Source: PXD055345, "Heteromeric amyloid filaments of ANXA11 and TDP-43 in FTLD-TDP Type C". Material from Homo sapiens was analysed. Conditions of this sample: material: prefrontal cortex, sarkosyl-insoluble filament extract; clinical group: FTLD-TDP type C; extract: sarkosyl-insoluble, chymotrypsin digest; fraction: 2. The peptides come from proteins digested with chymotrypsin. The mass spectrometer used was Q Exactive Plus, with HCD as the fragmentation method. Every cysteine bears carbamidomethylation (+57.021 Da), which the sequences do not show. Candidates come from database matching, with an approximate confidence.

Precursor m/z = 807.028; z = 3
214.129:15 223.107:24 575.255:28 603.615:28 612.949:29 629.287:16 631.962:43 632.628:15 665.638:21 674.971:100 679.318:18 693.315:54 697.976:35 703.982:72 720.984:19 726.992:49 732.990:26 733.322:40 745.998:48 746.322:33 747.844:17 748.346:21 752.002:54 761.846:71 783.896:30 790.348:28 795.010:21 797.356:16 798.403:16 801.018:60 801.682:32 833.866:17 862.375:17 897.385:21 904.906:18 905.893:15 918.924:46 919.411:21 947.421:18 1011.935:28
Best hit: GRHGSGSGRSSSSGQHGSGLGESSGF, probable
PTMs: none
Calculated monoisotopic mass: 2418.0657 Da
Matched intensity: 32%
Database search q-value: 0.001
Protein: Hornerin (HRNR, Q86YZ3)
Organism: Homo sapiens
Precursor neutral mass: 2418.062 Da
Order not shown by the fragments: G1-R2, H3-G14, G25-F26
What each peak is:
223.11	y2+
897.39	y10+
214.13	b2+
629.29	b14++
693.32	b15++
761.85	b16++
790.35	b17++
833.87	b18++
862.38	b19++
918.92	b20++
947.42	b21++
1011.94	b22++
801.02	parent-H2O+++